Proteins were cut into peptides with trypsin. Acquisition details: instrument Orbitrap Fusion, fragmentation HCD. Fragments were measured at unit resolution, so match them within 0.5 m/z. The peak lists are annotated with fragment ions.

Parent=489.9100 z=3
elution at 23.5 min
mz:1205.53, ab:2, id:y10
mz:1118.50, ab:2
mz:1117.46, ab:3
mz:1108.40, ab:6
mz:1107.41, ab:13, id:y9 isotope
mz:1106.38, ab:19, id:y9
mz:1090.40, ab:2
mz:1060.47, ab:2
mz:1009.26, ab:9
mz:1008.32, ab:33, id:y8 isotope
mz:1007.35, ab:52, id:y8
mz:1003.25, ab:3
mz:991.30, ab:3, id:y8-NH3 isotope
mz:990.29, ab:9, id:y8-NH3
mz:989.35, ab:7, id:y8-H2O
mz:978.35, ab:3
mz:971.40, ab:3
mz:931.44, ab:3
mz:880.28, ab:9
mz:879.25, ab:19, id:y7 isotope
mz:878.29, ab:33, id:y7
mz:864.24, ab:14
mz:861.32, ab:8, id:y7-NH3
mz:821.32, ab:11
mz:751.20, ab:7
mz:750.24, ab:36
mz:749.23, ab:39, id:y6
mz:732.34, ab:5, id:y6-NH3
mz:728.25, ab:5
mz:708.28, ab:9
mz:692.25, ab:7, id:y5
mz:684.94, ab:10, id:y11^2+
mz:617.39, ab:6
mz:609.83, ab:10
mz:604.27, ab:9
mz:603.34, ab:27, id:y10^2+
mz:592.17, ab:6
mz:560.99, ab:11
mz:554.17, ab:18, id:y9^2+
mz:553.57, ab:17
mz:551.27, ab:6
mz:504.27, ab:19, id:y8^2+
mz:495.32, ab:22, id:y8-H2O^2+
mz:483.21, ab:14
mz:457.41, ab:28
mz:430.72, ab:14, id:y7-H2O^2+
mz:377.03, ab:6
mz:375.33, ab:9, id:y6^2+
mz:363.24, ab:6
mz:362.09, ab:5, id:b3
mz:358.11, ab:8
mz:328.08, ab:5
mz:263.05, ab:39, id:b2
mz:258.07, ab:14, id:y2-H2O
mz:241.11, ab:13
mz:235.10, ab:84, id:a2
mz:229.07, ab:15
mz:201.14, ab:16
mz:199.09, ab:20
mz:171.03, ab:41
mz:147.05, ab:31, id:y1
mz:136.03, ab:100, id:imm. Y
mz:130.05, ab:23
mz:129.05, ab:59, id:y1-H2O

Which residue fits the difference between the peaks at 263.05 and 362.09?
Gap of 99.04 observed, consistent with residue mass 99.07 for valine (V).

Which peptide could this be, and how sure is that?
VYVVEEGMEREK (0.99)